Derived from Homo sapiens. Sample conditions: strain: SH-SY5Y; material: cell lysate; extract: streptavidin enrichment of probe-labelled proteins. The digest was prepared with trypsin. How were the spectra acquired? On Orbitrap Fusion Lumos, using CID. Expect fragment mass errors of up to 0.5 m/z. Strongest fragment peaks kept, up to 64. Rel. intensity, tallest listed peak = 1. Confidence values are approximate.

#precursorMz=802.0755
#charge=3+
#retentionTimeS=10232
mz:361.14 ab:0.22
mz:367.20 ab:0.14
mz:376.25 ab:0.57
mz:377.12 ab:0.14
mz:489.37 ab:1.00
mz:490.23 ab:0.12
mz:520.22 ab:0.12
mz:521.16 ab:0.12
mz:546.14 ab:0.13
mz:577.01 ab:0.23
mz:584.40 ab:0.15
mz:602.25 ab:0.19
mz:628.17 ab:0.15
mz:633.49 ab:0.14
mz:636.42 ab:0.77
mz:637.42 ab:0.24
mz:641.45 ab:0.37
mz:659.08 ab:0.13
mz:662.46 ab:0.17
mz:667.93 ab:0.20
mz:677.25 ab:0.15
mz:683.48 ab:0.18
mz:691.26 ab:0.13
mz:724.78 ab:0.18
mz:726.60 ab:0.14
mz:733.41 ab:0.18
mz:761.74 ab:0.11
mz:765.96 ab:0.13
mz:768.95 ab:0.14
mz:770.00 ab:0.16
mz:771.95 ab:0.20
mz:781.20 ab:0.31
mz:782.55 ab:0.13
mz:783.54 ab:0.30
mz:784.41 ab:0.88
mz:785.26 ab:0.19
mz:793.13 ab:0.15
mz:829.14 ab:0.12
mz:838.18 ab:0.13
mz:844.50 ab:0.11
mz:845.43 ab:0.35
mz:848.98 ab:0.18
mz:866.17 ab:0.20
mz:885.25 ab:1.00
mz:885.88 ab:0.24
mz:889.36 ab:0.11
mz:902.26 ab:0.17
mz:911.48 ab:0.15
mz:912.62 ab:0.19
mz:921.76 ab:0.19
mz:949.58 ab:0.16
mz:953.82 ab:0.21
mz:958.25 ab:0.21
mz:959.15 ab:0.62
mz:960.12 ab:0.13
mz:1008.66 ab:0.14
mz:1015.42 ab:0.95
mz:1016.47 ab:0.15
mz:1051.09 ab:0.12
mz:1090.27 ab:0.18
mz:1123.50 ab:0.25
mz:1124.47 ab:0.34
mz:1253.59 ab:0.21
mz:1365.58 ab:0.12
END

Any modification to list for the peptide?
The answer is yes: a TMT 6/10/11-plex tag on K18.

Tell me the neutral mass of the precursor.
2403.205 Da, from (m/z − 1.00728) × 3.

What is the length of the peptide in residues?
It has 18 residues.

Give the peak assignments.
m/z 376.25: y1 +K(tmt)
m/z 489.37: y2 +I
m/z 636.42: y3 +F
m/z 783.54: y4 +F
m/z 911.48: y5 +Q
m/z 577.01: y7 2+ +LQ
m/z 641.45: y8 2+ +E
m/z 726.60: y10 2+ +AV
m/z 784.41: y11 2+ +D
m/z 1051.09: y15 2+
m/z 1123.50: b10
m/z 1365.58: b12 +EL
m/z 683.48: b12 2+
m/z 885.25: b15 2+ +QQF
m/z 1015.42: b17 2+ +FI
m/z 949.58: b16-H2O 2+
m/z 691.26: b6-H2O or y9 2+
m/z 377.12: y1 13C
m/z 490.23: y2 13C
m/z 637.42: y3 13C

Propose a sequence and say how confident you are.
TDSEIYEDAVELQQFFIK(tmt)
Confidence: 0.99

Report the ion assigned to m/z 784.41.
m/z 784.41, ion y11 2+, the last 11 residues (DAVELQQFFIK), charge 2+.

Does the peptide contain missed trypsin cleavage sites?
No missed cleavages.